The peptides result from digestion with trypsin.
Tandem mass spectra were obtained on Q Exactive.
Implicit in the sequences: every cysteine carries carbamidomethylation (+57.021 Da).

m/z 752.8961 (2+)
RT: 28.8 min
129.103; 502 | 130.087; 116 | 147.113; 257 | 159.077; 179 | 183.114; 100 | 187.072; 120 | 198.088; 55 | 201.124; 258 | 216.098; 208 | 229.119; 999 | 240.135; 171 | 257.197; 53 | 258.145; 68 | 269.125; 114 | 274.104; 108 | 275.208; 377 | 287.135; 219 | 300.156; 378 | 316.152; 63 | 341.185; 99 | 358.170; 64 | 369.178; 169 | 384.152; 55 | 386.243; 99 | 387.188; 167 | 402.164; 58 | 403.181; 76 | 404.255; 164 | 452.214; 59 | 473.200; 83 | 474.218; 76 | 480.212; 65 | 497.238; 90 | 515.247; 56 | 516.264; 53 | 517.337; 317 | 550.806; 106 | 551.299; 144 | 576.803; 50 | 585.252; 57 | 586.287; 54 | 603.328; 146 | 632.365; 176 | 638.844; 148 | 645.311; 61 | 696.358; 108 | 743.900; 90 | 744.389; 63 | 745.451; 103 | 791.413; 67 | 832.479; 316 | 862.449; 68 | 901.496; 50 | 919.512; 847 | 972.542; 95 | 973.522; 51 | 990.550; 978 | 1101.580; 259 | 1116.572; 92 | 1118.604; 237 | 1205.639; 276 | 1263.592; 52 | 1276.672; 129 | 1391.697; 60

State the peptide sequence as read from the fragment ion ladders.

Neutral precursor mass: 1503.778 Da, from m/z 752.8961 at charge 2+.

The y series is read from the C-terminus and starts from water plus a proton (19.018):
y1 147.113: +128.095 = K
y2 275.208: +128.095 = K
y3 404.255: +129.047 = E
y4 517.337: +113.082 = L/I
y5 632.365: +115.028 = D
y6 745.451: +113.086 = L/I
y7 832.479: +87.028 = S
y8 919.512: +87.033 = S
y9 990.550: +71.038 = A
y10 1118.604: +128.054 = Q
y11 1205.639: +87.035 = S
y12 1276.672: +71.033 = A
y13 1391.697: +115.025 = D
From the last y ion to the intact peptide (MH+): 113.09 = L/I

Starting from a proton (1.007), the b series reads from the N-terminus:
b2 229.119: +228.112 = a gap consistent with D + L/I, or E + V, or M + P
b3 300.156: +71.037 = A
b4 387.188: +87.032 = S
b5 515.247: +128.059 = Q
b6 586.287: +71.040 = A

The peptide that matches is LDASQASSLDIEKK, with a calculated mass of 1503.778 Da. These steps cannot tell L from I.

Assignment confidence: secure
Peaks accounted for: 129.10 = y1-H2O+, 130.09 = y1-NH3+, 147.11 = y1+, 159.08 = int AS, 187.07 = int DA, 198.09 = int SQ-H2O, 201.12 = a2+, 216.10 = int SQ, 229.12 = b2+, 240.14 = int EK-H2O, 257.20 = y2-H2O+, 258.15 = int EK, 269.13 = int ASQ-H2O, 274.10 = int DAS, 275.21 = y2+, 287.14 = int ASQ, 300.16 = b3+, 316.15 = int SLD, 369.18 = b4-H2O+, 386.24 = y3-H2O+, 387.19 = b4+, 402.16 = int DASQ, 403.18 = int SSLD, 404.26 = y3+, 497.24 = b5-H2O+, 515.25 = b5+, 517.34 = y4+, 550.81 = y10-H2O++, 551.30 = y10-NH3++, 586.29 = b6+, 603.33 = y11++, 632.37 = y5+, 638.84 = y12++, 696.36 = y13++, 743.90 = precursor-H2O++, 744.39 = precursor-NH3++, 745.45 = y6+, 832.48 = y7+, 901.50 = y8-H2O+, 919.51 = y8+, 972.54 = y9-H2O+, 973.52 = y9-NH3+, 990.55 = y9+, 1101.58 = y10-NH3+, 1118.60 = y10+, 1205.64 = y11+, 1276.67 = y12+, 1391.70 = y13+